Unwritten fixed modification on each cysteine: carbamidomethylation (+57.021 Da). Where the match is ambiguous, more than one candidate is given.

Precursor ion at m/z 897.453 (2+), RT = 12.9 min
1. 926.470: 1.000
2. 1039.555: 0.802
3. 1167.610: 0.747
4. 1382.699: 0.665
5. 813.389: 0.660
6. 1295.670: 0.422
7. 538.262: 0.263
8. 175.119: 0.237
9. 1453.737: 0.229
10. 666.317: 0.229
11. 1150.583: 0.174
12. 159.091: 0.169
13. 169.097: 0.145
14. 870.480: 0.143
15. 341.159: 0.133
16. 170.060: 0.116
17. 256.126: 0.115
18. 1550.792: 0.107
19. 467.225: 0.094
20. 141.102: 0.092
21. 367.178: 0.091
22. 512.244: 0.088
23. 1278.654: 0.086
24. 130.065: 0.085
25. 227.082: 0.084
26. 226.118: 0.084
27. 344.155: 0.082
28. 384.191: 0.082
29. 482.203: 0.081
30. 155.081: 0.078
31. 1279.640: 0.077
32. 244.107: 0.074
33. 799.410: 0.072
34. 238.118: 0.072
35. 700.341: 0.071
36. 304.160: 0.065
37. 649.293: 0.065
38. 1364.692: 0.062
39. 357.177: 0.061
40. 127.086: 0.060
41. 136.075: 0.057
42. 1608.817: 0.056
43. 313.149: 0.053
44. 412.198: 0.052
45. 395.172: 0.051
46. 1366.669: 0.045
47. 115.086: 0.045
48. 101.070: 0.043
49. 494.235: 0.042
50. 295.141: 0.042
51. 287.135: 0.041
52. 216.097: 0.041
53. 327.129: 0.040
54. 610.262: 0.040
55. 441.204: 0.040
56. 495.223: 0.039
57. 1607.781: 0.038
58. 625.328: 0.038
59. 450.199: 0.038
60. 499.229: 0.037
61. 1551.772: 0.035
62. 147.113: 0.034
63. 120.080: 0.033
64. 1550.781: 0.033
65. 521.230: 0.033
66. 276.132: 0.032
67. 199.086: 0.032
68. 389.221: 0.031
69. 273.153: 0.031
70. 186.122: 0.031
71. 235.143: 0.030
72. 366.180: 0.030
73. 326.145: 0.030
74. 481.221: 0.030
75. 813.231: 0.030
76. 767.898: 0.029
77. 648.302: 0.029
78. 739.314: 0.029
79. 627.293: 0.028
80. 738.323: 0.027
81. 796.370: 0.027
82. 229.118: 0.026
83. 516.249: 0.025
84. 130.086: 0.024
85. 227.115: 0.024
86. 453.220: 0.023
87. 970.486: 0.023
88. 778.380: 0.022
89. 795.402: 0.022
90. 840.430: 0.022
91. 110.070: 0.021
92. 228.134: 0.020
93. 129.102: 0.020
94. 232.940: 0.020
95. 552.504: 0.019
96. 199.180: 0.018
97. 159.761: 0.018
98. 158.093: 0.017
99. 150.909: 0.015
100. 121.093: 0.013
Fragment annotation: y1+ (175.119) | y2+ (304.160) | y3+ (467.225) | y4+ (538.262) | y5+ (666.317) | y6+ (813.389) | y7+ (926.470) | y8+ (1039.555) | y9+ (1167.610) | y10+ (1295.670) | y11+ (1382.699) | y12+ (1453.737) | y13+ (1550.792) | b2+ (244.107) | b3+ (341.159) | b4+ (412.198) | b5+ (499.229) | b6+ (627.293) | y1-NH3+ (158.093) | y2-NH3+ (287.135) | y3-NH3+ (450.199) | y4-NH3+ (521.230) | y5-H2O+ (648.302) | y5-NH3+ (649.293) | y9-NH3+ (1150.583) | y10-NH3+ (1278.654) | y11-H2O+ (1364.692) | y14-H2O++ (795.402) | b5-H2O+ (481.221) | b6-NH3+ (610.262) | b7-NH3+ (738.323) | GP-CO internal (127.086) | PA-CO internal (141.102) | GP internal (155.081) | PA internal (169.097) | SQ internal (216.097) | GPA internal (226.118) | PAS-H2O internal (238.118) | PAS internal (256.126) | FQ internal (276.132) | GPAS internal (313.149) | SQQ-H2O internal (326.145) | SQQ internal (344.155) | PASQQ internal (512.244) | PASQQI internal (625.328) | imm(Q) (101.070) | imm(F) (120.080) | imm(Y) (136.075) | imm(W) (159.091)
Top candidate: WGPASQQILFQAYER, probability 0.99
Modifications: none; Matched intensity: 78%; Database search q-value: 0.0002; Residues the ladder does not order: W1-G2

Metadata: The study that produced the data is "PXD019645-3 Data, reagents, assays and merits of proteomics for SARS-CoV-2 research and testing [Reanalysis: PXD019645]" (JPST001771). Sample details: material: cells. The protease used was trypsin. What were the spectra measured on? Orbitrap Fusion Lumos.